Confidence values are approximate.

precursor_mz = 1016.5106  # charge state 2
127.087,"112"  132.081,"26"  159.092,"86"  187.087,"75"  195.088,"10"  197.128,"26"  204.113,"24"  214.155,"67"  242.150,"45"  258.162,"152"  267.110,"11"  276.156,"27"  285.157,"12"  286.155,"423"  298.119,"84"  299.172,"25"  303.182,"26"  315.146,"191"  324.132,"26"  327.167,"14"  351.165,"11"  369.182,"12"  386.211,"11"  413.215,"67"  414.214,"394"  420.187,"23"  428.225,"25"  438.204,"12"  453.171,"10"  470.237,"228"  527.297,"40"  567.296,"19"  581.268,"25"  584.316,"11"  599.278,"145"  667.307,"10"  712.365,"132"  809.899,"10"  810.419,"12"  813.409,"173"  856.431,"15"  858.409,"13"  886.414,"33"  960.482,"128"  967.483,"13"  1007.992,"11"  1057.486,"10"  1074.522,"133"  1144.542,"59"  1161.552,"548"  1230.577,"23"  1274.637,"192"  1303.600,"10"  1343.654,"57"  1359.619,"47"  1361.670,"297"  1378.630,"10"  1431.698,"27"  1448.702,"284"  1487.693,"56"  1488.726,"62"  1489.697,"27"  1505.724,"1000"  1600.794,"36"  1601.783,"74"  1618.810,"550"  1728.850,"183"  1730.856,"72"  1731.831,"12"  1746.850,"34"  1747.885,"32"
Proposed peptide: VWQLGSSISNFTLEGHEK
Probability correct: 0.99
Calculated monoisotopic mass: 2031.0062 Da | Error: +0.2 ppm | Matched intensity: 84% | Bond coverage: 15 of 17 | Stretches of unproven order: V1-W2, E17-K18
Annotation:
1505.724	y14
1618.810	y15
1161.552	y10
286.155	b2
414.214	b3
1361.670	y12
1448.702	y13
470.237	y4
1274.637	y11
315.146	internal WQ
1728.850	y16-H2O
813.409	y7
258.162	a2
599.278	y5
1074.522	y9
712.365	y6
960.482	y8
159.092	imm W
1601.783	b15-H2O
214.155	internal QL-CO
413.215	y3
1343.654	y12-H2O
242.150	internal QL
527.297	b4
1600.794	y15-H2O
276.156	y2
324.132	internal EGH
299.172	internal QLG
581.268	y5-H2O
567.296	b5-NH3
267.110	internal HE
584.316	b5
1007.992	precursor-NH3^2
195.088	internal GH
1057.486	y9-NH3
453.171	internal EGHE

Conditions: The study's record names Spodoptera frugiperda and Trichoplusia ni. Enzymatic digestion was performed using trypsin. These are deconvoluted peaks, so an ion of higher charge, the precursor included, can appear at its 1+ m/z.